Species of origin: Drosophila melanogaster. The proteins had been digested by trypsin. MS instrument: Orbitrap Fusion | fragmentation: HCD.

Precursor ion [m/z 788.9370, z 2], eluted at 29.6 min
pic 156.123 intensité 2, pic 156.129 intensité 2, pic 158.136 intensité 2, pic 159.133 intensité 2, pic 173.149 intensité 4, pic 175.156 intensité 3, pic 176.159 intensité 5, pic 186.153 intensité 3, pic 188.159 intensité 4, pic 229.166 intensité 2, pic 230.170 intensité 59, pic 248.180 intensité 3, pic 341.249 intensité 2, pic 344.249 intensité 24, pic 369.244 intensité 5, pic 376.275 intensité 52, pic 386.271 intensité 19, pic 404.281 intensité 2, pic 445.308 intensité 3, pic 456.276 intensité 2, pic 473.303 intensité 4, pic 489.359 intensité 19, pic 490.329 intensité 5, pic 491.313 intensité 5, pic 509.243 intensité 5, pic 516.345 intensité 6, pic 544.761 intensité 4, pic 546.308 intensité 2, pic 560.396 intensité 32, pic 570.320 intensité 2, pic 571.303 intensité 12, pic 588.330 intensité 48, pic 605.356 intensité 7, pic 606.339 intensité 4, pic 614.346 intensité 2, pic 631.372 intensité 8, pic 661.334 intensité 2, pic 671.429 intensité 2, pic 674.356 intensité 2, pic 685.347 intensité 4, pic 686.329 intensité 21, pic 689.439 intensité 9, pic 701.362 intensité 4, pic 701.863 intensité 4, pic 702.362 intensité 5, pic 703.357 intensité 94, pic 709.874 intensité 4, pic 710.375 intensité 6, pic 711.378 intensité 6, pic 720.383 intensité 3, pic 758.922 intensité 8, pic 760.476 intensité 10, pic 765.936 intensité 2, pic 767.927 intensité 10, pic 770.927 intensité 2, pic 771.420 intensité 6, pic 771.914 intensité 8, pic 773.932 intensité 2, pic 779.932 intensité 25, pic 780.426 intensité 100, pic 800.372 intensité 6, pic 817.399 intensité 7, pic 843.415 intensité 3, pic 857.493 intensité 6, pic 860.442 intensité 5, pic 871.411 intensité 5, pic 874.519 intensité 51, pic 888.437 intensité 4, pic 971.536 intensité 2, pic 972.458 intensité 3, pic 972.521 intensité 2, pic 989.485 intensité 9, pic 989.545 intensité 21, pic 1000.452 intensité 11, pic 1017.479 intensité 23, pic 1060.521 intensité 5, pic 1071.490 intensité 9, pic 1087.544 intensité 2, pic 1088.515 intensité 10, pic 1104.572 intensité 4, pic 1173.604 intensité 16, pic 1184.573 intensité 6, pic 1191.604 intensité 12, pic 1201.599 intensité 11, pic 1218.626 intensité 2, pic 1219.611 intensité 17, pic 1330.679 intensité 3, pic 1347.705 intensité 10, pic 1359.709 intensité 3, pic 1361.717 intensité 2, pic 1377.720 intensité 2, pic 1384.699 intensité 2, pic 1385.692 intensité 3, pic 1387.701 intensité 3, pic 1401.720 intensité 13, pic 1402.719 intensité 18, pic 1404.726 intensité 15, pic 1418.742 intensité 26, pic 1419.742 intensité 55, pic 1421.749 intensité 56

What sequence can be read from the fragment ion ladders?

The precursor is at m/z 788.9370, its charge is 2+, and its neutral mass is 1575.859 Da.

From the C-terminus, the y series, with water plus one proton (19.018) as its origin:
y1 376.275: +357.257 = K(+229.16)
y2 489.359: +113.084 = L/I
y3 560.396: +71.037 = A
y4 689.439: +129.043 = E
y5 760.476: +71.037 = A
y6 874.519: +114.043 = N
y7 989.545: +115.026 = D
y8 1104.572: +115.027 = D
y9 1191.604: +87.032 = S
Step from the last y ion to MH+: 385.26 = R with the terminal +229.16

Series: b; read from: N-terminus; start: a proton (1.007):
b1 386.271: +385.264 = R with the terminal +229.16
b2 473.303: +87.032 = S
b3 588.330: +115.027 = D
b4 703.357: +115.027 = D
b5 817.399: +114.042 = N
b6 888.437: +71.038 = A
b7 1017.479: +129.042 = E
b8 1088.515: +71.036 = A
b9 1201.599: +113.084 = L/I
From: last b ion; to: whole peptide (MH+ - H2O); difference: 357.26 = K(+229.16)

(tmt)-RSDDNAEALK(tmt) matches; calculated mass 1575.862 Da. Telling L from I takes more than these masses.

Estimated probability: 0.99
Ion assignments:
* 230.170 = cleaved tag
* 376.275 = y1
* 386.271 = b1
* 445.308 = a2
* 456.276 = b2-NH3
* 473.303 = b2
* 489.359 = y2
* 509.243 = b7^2
* 544.761 = b8^2
* 560.396 = y3
* 570.320 = b3-H2O
* 571.303 = b3-NH3
* 588.330 = b3
* 671.429 = y4-H2O
* 685.347 = b4-H2O
* 686.329 = b4-NH3
* 689.439 = y4
* 703.357 = b4
* 760.476 = y5
* 779.932 = prec-H2O^2
* 780.426 = prec-NH3^2
* 800.372 = b5-NH3
* 817.399 = b5
* 857.493 = y6-NH3
* 860.442 = a6
* 871.411 = b6-NH3
* 874.519 = y6
* 888.437 = b6
* 971.536 = y7-H2O
* 972.521 = y7-NH3
* 989.485 = a7
* 989.545 = y7
* 1000.452 = b7-NH3
* 1017.479 = b7
* 1060.521 = a8
* 1071.490 = b8-NH3
* 1087.544 = y8-NH3
* 1088.515 = b8
* 1104.572 = y8
* 1173.604 = y9-H2O
* 1184.573 = b9-NH3
* 1191.604 = y9
* 1201.599 = b9